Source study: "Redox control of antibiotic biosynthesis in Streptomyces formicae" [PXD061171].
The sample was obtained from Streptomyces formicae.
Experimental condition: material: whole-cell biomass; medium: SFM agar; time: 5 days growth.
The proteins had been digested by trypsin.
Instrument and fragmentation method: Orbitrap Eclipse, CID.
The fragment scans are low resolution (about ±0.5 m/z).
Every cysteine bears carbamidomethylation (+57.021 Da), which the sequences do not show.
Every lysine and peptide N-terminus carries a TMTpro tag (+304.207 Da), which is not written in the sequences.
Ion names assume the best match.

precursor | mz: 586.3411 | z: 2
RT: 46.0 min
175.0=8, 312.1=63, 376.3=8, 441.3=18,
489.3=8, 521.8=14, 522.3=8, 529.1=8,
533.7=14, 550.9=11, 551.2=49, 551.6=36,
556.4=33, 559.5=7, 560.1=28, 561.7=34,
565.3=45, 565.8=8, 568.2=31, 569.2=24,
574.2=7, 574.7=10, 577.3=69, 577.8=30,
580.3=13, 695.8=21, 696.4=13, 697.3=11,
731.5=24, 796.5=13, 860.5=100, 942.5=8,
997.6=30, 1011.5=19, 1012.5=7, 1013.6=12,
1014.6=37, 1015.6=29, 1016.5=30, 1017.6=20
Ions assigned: 175.0 y1, 312.1 y2, 441.3 y3, 796.5 y6, 376.3 b1, 489.3 b2, 731.5 b4, 860.5 b5, 997.6 b6, 577.3 precursor-H2O^2
Rank 1: ALIEEHR (prob. 95%)
Modified residues: only the fixed ones | Formula: C45[13C]7H87N13[15N]2O15 | Intensity explained: 36% | Observed mass: 1170.668 Da | Residues the ladder does not order: I3-E4